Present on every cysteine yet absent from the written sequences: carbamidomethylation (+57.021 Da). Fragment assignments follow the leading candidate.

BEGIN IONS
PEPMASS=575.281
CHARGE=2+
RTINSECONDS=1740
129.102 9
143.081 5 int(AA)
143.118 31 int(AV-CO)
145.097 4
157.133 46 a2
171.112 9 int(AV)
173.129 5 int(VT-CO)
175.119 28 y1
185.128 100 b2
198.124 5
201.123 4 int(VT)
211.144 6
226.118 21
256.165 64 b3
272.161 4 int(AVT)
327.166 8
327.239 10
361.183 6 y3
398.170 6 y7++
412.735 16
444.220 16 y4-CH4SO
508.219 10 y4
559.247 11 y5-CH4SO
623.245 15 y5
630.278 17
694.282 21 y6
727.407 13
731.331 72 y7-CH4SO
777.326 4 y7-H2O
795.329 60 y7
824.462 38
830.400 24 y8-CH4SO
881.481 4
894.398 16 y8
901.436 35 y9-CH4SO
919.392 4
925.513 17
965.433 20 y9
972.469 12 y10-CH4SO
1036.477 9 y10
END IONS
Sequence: LAAVTADM[+15.9949]ADR, almost certain
Monoisotopic mass: 1148.5496 Da; Backbone bonds with an ion: 9 of 10; Protein match: 5-methyltetrahydropteroyltriglutamate--homocysteine methyltransferase (metE, Q1LEK0); Taxon: Cupriavidus metallidurans; Observed mass: 1148.547 Da

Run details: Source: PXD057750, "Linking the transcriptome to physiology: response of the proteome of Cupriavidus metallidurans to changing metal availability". In terms of species, the sample is from Cupriavidus metallidurans CH34. Sample conditions: medium: Tris-buffered mineral salt medium with sodium gluconate. Protein cleavage by trypsin. The spectra come from Orbitrap Exploris 480, and fragmentation was by HCD.